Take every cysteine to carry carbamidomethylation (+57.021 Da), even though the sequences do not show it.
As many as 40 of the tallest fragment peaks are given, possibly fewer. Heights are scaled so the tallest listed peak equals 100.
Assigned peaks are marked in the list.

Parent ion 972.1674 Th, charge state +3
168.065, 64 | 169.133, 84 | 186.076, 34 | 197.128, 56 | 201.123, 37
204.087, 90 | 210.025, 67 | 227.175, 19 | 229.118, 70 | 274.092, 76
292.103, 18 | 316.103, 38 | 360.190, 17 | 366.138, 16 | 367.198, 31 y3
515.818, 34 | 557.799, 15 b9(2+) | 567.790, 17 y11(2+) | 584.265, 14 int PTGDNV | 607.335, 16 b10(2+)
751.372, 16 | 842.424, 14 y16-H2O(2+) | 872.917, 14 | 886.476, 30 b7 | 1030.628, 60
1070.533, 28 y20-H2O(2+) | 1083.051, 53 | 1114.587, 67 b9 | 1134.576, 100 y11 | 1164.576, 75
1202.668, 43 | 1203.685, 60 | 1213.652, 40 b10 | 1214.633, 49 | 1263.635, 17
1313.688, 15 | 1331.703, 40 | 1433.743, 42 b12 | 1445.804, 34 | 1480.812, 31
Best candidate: RLLTLCEVEVYGYLAPTGDNVALYGK
Probability correct: 0.60
Measured neutral mass: 2913.480 Da

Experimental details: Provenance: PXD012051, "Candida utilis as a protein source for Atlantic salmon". The biological source of the sample is Salmo salar. The sample: material: blood plasma. Enzyme used for proteolysis: trypsin. Acquired on Q Exactive.